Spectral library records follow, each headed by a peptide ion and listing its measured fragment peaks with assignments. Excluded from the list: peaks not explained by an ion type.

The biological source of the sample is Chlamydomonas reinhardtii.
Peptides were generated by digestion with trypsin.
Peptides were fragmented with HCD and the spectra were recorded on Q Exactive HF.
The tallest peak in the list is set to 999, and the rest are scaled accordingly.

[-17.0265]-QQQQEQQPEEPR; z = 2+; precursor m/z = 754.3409
240.10 243 b2
257.12 177 internal-QQ
258.11 164 internal-QE
272.17 566 y2
351.13 140 b3-NH3
368.15 270 b3
496.21 168 b4
625.26 184 b5
627.31 999 y5
883.42 203 y7
1012.47 228 y8
Match probability: 99%

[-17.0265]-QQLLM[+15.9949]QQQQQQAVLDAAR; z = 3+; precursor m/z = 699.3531
175.12 576 y1
212.10 119 a2
240.10 790 b2
246.16 141 y2
257.12 292 internal-QQ
276.10 210 internal-M[+15.9949]Q
317.19 528 y3
325.19 336 a3
353.18 991 b3
404.16 159 internal-M[+15.9949]QQ
432.22 338 y4
438.27 141 a4
466.27 510 b4
545.30 764 y5
613.30 272 b5
644.37 721 y6
715.41 999 y7
826.45 197 y8-NH3
843.48 843 y8
869.42 104 b7
954.50 160 y9-NH3
971.53 352 y9
1099.58 187 y10
Match probability: 99%

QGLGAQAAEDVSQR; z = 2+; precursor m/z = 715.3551
175.12 275 y1
257.12 113 internal-GAQ
282.14 235 b3-NH3
339.17 820 b4-NH3
390.21 284 y3
410.20 415 b5-NH3
427.23 98 b5
489.27 286 y4
493.24 100 y9-H2O^2+
538.26 153 b6-NH3
604.30 224 y5
609.30 394 b7-NH3
733.35 391 y6
804.38 746 y7
875.42 999 y8
986.44 255 y9-NH3
1003.47 241 y9
Match probability: 99%